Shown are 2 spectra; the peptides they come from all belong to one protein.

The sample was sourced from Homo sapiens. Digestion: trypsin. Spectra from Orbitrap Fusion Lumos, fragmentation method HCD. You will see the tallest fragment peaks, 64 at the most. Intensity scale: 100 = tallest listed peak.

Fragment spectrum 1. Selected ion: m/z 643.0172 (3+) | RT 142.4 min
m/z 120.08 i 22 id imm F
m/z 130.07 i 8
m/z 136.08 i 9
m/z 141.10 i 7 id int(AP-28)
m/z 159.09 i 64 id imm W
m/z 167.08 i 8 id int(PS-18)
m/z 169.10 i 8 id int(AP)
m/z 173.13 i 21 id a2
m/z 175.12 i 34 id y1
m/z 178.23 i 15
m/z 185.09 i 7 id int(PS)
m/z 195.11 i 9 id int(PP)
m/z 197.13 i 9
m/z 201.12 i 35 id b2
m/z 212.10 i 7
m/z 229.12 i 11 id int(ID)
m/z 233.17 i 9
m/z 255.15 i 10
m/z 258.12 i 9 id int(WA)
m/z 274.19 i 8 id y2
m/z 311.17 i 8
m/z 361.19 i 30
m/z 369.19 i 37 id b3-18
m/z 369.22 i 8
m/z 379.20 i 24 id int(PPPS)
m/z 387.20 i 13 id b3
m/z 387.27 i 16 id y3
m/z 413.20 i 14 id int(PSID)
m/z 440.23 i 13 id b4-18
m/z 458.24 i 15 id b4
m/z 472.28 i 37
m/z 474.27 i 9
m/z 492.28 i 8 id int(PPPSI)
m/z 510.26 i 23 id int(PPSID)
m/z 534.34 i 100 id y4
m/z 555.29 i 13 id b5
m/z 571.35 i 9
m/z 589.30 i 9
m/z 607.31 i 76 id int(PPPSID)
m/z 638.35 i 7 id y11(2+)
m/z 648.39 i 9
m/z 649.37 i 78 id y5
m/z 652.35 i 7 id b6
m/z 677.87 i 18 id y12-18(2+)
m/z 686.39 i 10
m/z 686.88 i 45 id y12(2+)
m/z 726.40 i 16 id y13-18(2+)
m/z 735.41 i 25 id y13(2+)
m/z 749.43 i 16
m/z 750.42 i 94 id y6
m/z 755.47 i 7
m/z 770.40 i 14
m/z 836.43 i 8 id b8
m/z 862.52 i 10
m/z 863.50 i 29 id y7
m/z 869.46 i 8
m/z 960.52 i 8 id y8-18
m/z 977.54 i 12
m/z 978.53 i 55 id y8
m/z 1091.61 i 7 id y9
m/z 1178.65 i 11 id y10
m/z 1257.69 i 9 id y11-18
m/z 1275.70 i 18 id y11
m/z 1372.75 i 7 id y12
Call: VTWAPPPSIDLTN[+0.9840]FLVR (confident)

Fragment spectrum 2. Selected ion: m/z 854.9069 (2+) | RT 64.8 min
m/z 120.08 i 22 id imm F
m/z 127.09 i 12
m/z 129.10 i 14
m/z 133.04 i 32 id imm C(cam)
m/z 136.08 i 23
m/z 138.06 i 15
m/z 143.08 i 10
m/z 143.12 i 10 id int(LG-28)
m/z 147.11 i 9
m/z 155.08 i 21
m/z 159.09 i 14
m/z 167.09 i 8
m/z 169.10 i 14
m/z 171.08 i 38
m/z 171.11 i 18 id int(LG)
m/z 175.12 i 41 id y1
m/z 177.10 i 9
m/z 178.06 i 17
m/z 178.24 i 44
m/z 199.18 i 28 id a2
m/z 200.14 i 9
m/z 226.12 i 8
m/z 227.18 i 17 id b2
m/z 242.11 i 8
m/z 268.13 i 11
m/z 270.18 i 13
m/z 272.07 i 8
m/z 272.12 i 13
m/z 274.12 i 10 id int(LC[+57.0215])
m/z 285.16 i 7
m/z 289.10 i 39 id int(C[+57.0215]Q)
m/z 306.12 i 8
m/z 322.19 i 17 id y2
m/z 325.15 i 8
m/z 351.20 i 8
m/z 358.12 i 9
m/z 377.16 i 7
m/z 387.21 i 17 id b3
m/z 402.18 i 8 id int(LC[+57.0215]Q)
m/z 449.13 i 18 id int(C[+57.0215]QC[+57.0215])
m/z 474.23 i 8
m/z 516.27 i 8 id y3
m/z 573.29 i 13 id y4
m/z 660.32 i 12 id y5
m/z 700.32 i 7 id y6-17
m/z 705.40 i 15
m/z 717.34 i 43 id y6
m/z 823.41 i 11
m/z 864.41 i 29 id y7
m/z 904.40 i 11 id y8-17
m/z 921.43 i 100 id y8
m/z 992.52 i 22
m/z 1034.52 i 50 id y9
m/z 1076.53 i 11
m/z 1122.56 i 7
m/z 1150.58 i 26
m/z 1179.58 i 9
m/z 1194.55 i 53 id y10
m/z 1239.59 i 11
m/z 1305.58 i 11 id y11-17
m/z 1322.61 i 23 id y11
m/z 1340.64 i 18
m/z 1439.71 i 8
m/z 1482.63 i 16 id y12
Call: LLC[+57.0215]QC[+57.0215]LGFGSGH[+57.0215]FR (probable)

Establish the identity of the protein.
Fibronectin (FN1, P02751).